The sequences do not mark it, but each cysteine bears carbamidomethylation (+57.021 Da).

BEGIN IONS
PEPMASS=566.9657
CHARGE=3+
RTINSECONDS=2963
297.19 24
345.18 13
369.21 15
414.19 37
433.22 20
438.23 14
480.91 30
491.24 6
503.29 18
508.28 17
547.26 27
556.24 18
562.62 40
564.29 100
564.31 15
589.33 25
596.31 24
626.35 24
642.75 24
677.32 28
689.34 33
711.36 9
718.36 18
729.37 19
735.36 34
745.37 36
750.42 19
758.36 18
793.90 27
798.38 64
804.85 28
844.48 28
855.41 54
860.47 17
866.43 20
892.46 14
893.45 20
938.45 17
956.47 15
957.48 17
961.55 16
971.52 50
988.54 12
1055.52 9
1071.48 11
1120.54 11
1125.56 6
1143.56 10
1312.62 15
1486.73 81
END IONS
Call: LVSEKSVTGSFGQGFR [almost certain]
PTMs: none
Monoisotopic mass: 1697.8737 Da
Error: +0.9 ppm
Cleavages seen: 8 of 15
Source protein: Outer membrane protein beta-barrel domain-containing protein (Fjoh_1311, A5FKD0)
Residues: 65-80
Taxon: Flavobacterium johnsoniae
Peak annotations:
564.29  y5+
711.36  y6+
798.38  y7+
855.41  y8+
956.47  y9+
1055.52  y10+
1486.73  y14+
844.48  b8+
988.54  b10+
689.34  b14++
547.26  y5-NH3+
938.45  y9-H2O+
735.36  y14-NH3++
626.35  b6-H2O+
971.52  b10-NH3+
345.18  SEK internal
957.48  y9+ 13C

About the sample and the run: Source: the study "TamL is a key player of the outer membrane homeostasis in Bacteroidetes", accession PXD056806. The material is from Flavobacterium johnsoniae. Recorded for this sample: medium: CYE medium. Enzyme used for proteolysis: trypsin. The data come from timsTOF Pro.